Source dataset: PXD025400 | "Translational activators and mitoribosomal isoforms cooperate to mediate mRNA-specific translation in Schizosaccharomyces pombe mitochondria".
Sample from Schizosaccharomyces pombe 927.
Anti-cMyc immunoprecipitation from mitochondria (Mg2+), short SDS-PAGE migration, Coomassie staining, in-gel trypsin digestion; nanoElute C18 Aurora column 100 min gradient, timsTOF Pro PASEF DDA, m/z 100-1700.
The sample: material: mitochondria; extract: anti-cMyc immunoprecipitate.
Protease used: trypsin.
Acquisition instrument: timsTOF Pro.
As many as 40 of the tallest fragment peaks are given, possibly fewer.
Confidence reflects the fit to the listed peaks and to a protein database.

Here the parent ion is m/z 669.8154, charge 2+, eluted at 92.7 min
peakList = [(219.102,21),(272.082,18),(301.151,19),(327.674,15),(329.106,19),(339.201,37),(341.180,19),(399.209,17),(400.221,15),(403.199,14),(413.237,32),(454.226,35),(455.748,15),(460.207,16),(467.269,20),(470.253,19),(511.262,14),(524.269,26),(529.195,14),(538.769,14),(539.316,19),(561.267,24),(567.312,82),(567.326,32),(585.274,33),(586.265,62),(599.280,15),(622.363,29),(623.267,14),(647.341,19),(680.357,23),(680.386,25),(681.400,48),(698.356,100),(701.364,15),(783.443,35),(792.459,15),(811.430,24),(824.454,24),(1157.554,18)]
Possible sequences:
  MPAVADLLGSSDY [fairly high, 90%]
Calculated monoisotopic mass: 1337.6173 Da
Matched intensity: 23%
Protein's organism: Schizosaccharomyces pombe
Observed mass: 1337.616 Da
Matched peaks:
* 399.209 = b4
* 585.274 = b6
* 623.267 = y6-H2O
* 698.356 = b7
* 783.443 = a8
* 811.430 = b8
* 1157.554 = b12